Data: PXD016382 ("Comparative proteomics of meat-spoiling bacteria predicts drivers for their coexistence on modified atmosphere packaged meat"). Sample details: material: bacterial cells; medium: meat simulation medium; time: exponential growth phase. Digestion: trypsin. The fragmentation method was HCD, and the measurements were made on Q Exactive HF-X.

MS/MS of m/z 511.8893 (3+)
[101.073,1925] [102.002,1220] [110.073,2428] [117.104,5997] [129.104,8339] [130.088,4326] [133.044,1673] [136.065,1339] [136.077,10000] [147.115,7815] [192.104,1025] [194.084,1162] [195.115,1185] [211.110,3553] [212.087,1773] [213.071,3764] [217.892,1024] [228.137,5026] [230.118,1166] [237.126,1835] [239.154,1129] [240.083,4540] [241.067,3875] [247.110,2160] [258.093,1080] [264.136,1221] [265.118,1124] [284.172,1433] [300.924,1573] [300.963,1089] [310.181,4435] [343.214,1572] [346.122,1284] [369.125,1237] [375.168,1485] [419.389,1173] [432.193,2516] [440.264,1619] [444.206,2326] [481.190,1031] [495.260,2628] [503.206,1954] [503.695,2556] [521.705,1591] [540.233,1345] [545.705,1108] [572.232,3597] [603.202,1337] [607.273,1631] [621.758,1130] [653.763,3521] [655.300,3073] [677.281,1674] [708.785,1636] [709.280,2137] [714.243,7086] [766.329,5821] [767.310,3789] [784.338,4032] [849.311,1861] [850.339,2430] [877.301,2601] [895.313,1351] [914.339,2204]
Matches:
  VQYTQM(+15.99)C(+57.02)YC(+57.02)HK (confidence 0.99)
Modifications: oxidation on M6, carbamidomethylation on C7 and carbamidomethylation on C9; Chemical formula: C64H96N18O20S3; Precursor error: +16.3 ppm; Bond coverage: 9 of 10; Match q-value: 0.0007; Protein's organism: Brochothrix thermosphacta; Observed mass: 1532.646 Da; Stretches of unproven order: V1-Q2
Peak annotations: y1 147.115, y2 284.172, y3 444.206, y4 607.273, y5 767.310, y6 914.339, y7^2+ 521.705, y8^2+ 572.232, y9^2+ 653.763, b2 228.137, y1-18 129.104, y1-17 130.088, y6-64 850.339, y8-64^2+ 540.233, y10-18^2+ 708.785, y10-17^2+ 709.280, b2-17 211.110, imm Q 101.073, imm H 110.073, imm C(cam) 133.044, imm Y 136.077